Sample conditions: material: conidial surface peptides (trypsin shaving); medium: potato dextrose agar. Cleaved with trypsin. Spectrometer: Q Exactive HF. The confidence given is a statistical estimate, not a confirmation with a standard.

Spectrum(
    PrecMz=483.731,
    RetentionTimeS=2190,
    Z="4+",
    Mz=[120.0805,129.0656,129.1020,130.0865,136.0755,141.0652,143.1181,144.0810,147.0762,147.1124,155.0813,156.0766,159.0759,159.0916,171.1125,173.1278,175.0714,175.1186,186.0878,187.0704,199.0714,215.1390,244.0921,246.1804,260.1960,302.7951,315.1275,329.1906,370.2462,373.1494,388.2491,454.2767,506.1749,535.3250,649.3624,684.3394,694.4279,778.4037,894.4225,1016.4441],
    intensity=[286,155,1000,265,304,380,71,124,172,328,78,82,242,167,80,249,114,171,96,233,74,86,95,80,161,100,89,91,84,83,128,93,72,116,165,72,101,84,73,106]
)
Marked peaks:
- 147.1124: y1
- 246.1804: y2
- 454.2767: y4
- 175.0714: b2
- 129.1020: y1-H2O
- 130.0865: y1-NH3
- 147.0762: a2
- 315.1275: int GQE
- 159.0916: imm. W
Peptide matches: {"SSLGQEWKGSSTDDHAVK": "strong"}
PTMs: none
Calculated monoisotopic mass: 1930.9021 Da
Bonds covered: 4 of 17
Precursor neutral mass: 1930.895 Da
Residues the ladder does not order: L3-D14, H15-A16